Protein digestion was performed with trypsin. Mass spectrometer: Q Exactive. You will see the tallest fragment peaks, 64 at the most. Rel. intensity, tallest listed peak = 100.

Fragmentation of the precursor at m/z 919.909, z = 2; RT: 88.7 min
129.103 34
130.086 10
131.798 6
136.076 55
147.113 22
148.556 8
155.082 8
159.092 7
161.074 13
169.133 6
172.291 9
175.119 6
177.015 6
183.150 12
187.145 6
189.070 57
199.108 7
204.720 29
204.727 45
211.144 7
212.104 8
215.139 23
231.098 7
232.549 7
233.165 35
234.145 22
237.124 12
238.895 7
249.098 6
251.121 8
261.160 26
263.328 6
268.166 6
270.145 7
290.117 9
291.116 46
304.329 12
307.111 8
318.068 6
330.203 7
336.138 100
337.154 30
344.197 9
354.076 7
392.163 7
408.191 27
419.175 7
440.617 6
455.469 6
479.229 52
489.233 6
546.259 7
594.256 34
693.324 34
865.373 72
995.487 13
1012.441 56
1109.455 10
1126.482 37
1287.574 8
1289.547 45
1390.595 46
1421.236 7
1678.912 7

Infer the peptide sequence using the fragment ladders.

The neutral mass calculated from the precursor m/z 919.909 and charge 2+ is 1837.803 Da.

The y ions, taken from the C-terminus, build up from water plus a proton (19.018):
y1 147.113: +128.095 = K
y2 234.145: +87.032 = S
y3 337.154: +103.009 = C
y4 408.191: +71.037 = A
y5 479.229: +71.038 = A
y6 594.256: +115.027 = D
y7 693.324: +99.068 = V
y9 865.373: +172.049 = a gap, perhaps D + G
y10 1012.441: +147.068 = F
y11 1126.482: +114.041 = N
y12 1289.547: +163.065 = Y
y13 1390.595: +101.048 = T
MH+ - last y ion: 448.22 = a stretch that the mass alone does not identify

Reading the b ions from the N-terminus, with a proton (1.007) as the start:
b2 189.070: +188.063 = a gap, perhaps G + M, or S + T
b3 336.138: +147.068 = F

From b 336.138, y 1390.595 and the neutral mass: 113.09 = L/I

From these steps alone: [gap 188.063]FLTYNF[gap 172.049]VDAACSK. Mass does not tell L from I, so L stands for either.

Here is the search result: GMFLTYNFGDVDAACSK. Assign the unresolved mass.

GM weighs 188.062, for the gap of 188.063.
GD weighs 172.048, for the gap of 172.049.
Total: 1837.802 Da calculated, 1837.803 Da from the precursor.

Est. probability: 99%
Identified fragments: 129.103 [y1-H2O]; 130.086 [y1-NH3]; 136.076 [imm Y]; 147.113 [y1]; 161.074 [a2]; 187.145 [int(LT-CO)]; 189.070 [b2]; 215.139 [int(LT)]; 233.165 [int(FL-CO)]; 234.145 [y2]; 261.160 [int(FL)]; 336.138 [b3]; 337.154 [y3]; 408.191 [y4]; 479.229 [y5]; 594.256 [y6]; 693.324 [y7]; 865.373 [y9]; 1012.441 [y10]; 1109.455 [y11-NH3]; 1126.482 [y11]; 1289.547 [y12]; 1390.595 [y13]